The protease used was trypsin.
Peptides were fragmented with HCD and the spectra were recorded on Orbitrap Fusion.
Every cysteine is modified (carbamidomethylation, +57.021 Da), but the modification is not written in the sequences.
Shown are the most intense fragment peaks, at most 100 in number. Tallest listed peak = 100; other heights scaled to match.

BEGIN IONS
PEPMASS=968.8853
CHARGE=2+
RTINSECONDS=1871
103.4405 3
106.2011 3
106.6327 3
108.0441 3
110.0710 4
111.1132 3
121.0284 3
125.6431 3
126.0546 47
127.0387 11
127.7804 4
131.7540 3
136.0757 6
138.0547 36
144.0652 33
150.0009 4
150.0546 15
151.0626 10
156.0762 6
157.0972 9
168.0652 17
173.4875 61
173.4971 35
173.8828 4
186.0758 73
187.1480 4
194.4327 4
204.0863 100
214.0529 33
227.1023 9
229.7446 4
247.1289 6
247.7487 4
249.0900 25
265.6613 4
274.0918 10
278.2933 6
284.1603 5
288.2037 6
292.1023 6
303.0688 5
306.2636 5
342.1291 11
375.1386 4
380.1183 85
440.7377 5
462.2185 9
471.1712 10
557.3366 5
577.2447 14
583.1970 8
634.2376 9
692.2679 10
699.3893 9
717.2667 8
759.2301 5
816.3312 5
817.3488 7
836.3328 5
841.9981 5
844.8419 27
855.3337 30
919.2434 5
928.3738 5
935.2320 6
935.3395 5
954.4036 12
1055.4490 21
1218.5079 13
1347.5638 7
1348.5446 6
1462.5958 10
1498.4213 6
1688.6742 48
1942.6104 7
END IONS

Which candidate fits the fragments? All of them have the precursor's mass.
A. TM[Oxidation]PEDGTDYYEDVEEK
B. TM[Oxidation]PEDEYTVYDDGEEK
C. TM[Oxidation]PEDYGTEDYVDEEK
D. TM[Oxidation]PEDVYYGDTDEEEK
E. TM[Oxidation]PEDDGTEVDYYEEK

The peptide is TM[Oxidation]PEDEYTVYDDGEEK (B).

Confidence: 99%
Fragment annotation:
| m/z | ion |
|---|---|
| 1688.6742 | y14 |
| 855.3337 | y7 |
| 844.8419 | y14++ |
| 249.0900 | b2 |
| 1055.4490 | y9 |
| 577.2447 | y5 |
| 1218.5079 | y10 |
| 954.4036 | y8 |
| 342.1291 | int. PED |
| 471.1712 | int. PEDE |
| 692.2679 | y6 |
| 634.2376 | int. PEDEY |
| 462.2185 | y4 |
| 1347.5638 | y11 |
| 136.0757 | Imm-Y |
| 836.3328 | y14-NH3++ |